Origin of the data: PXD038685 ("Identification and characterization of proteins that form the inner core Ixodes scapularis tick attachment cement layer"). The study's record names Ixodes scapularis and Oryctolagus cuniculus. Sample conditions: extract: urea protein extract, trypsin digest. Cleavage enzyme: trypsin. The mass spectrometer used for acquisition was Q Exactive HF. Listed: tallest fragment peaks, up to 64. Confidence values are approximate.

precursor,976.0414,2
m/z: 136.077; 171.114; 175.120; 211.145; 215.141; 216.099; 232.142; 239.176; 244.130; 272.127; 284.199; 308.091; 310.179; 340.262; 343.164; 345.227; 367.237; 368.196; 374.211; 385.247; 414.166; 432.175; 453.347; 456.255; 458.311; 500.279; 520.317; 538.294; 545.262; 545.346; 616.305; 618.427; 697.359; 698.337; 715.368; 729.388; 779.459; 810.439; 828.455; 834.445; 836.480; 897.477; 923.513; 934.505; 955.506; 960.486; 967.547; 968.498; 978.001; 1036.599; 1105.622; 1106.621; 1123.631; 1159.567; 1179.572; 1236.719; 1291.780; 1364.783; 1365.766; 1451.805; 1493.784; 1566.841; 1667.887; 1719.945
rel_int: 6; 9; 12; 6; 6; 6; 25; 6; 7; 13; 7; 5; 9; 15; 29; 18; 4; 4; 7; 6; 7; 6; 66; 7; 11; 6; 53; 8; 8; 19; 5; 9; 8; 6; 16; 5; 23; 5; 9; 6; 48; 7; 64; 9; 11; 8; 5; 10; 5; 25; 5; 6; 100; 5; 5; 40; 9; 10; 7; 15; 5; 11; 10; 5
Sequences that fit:
  VAITDSQISLSGPHSIIGR: 99%
Precursor mass error: +7.6 ppm; Matched intensity: 62%; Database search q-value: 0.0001; Measured neutral mass: 1950.068 Da; Order not fixed by the main ion series: V1-A2, P13-H14
Fragment annotation:
  171.114 b2
  175.120 y1
  215.141 int IT
  216.099 int SQ
  232.142 y2
  284.199 b3
  345.227 y3
  367.237 b4-H2O
  385.247 b4
  432.175 int TDSQ
  458.311 y4
  500.279 b5
  545.346 y5
  697.359 b7-H2O
  698.337 b7-NH3
  715.368 b7
  779.459 y7
  810.439 b8-H2O
  828.455 b8
  834.445 y16²⁺
  836.480 y8
  897.477 b9-H2O
  923.513 y9
  1036.599 y10
  1105.622 y11-H2O
  1106.621 y11-H2O M+1
  1123.631 y11
  1236.719 y12
  1364.783 y13
  1451.805 y14
  1493.784 b15
  1566.841 y15
  1667.887 y16
  1719.945 b17